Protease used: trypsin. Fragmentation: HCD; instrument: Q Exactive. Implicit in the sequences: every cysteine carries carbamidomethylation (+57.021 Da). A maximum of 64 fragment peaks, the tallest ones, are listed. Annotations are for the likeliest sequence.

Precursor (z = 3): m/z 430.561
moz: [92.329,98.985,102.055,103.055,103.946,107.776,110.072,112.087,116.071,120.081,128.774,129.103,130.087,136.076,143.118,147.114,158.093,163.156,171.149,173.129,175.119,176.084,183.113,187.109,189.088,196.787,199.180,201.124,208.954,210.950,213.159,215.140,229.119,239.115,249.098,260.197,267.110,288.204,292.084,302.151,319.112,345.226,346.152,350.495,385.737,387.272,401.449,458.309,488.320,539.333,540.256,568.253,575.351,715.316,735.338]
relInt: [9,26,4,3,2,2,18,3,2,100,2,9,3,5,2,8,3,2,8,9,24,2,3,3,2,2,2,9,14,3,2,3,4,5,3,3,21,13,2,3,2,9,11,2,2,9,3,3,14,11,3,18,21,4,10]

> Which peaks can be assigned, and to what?
175.119 → y1 +R
288.204 → y2 +L
387.272 → y3 +V
488.320 → y4 +T
575.351 → y5 +S
267.110 → b2 +HE
568.253 → b5 +PFG
715.316 → b6 +F
158.093 → y1-NH3
249.098 → b2-H2O
346.152 → b3-H2O
239.115 → a2
540.256 → a5
173.129 → int(TV-CO)
183.113 → int(TV-H2O)
189.088 → int(ST)
201.124 → int(TV)
213.159 → int(VL)
302.151 → int(PFG)
102.055 → immonium E
110.072 → immonium H
112.087 → immonium R-NH3
120.081 → immonium F

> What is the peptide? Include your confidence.
HEPFGFSTVLR
Est. probability: 99%
Other possibilities: none in contention